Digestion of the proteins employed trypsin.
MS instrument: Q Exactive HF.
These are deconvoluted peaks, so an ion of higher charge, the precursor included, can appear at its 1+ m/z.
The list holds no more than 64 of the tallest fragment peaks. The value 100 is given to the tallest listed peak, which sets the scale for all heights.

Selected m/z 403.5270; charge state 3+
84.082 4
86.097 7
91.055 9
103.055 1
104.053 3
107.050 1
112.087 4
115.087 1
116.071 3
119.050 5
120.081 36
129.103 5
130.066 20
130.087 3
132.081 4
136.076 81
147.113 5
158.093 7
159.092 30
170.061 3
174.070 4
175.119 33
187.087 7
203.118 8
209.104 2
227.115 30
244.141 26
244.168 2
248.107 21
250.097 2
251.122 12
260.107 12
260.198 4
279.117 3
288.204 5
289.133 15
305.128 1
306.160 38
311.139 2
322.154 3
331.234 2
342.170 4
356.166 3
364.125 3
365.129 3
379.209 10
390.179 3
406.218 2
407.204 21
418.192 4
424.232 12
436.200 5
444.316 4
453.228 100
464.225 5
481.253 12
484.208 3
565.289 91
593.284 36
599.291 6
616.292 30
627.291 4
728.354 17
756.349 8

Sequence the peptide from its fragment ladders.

In neutral form, the 3+ precursor at m/z 403.5270 has a mass of 1207.559 Da.

y series, read from the C-terminus, beginning at water plus a proton (19.018):
y1 175.119: +156.101 = R
y2 306.160: +131.041 = M
y3 453.228: +147.068 = F
y4 616.292: +163.064 = Y
Going from the last y ion to the whole peptide (MH+): 592.27 = unidentified residues

b ladder (N-terminus first), start = proton (1.007):
b2 244.141: +243.134 = possibly D + K, or R + S
b3 407.204: +163.063 = Y
b4 593.284: +186.080 = W
b5 756.349: +163.065 = Y
Subtract the last b ion from the whole peptide (MH+, less water): 434.21 = unidentified residues

Reading, N- to C-terminus: (243.134 Da)YWYFMR (unresolved stretches are given as masses).

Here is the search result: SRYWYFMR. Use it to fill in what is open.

SR accounts for the 243.134 gap (calc. 243.133).
Peptide mass: 1207.560 Da (calculated).

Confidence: high, 99%
Peaks accounted for: 104.053 = imm. M | 112.087 = imm. R-NH3 | 120.081 = imm. F | 136.076 = imm. Y | 158.093 = y1-NH3 | 159.092 = imm. W | 175.119 = y1 | 227.115 = y3++ | 244.141 = b2 | 251.122 = internal FM-CO | 279.117 = internal FM | 289.133 = y2-NH3 | 306.160 = y2 | 311.139 = internal YF | 379.209 = a3 | 390.179 = b3-NH3 | 407.204 = b3 | 436.200 = y3-NH3 | 453.228 = y3 | 565.289 = a4 | 593.284 = b4 | 616.292 = y4 | 728.354 = a5 | 756.349 = b5